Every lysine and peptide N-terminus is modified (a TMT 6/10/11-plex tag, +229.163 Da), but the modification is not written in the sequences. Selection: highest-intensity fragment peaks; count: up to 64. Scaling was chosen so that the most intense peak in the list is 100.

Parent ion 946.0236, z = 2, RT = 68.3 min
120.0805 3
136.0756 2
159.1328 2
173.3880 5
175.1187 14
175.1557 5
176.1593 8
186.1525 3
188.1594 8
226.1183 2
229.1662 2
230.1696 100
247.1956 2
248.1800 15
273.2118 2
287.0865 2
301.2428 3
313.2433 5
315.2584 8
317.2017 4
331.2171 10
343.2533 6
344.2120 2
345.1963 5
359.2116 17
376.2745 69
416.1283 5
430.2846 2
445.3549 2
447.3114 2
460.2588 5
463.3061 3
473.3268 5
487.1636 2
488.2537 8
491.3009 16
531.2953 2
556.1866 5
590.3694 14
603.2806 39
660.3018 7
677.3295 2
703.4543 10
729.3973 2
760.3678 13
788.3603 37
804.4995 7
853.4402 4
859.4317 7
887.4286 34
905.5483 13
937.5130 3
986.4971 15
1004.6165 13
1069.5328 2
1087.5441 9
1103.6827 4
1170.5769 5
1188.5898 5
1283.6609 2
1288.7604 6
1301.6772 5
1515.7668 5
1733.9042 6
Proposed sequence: EEDGQVVTTIVDK
Match confidence: near certain, 99%
PTMs: only the fixed ones
Calculated mass: 1890.0352 Da
Precursor mass error: -1.3 ppm
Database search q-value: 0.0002
Source protein: RH26533p (Dmel\CG31769, Q8SZK5)
Organism: Drosophila melanogaster
Observed mass: 1890.033 Da
Stretches of unproven order: none
Peak identities: 230.17 tag ion, 331.22 a1, 359.21 b1, 376.27 y1, 460.26 a2, 488.25 b2, 491.30 y2, 590.37 y3, 603.28 b3, 660.30 b4, 703.45 y4, 760.37 a5, 788.36 b5, 804.50 y5, 859.43 a6, 887.43 b6, 905.55 y6, 937.51 parent-NH3²⁺, 986.50 b7, 1004.62 y7, 1069.53 b8-H2O, 1087.54 b8, 1103.68 y8, 1170.58 b9-H2O, 1188.59 b9, 1283.66 b10-H2O, 1288.76 y10, 1301.68 b10, 1515.77 b12

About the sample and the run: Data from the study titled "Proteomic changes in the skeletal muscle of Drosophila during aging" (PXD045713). Biological source: Drosophila melanogaster. Conditions of this sample: run type: fraction series; strain: w1118; material: thorax (skeletal muscle), male; mixed conditions: age 1 week and 8 weeks; fraction: 1. Digestion: trypsin. The peptide ions were fragmented by HCD; the mass spectrometer was Orbitrap Fusion.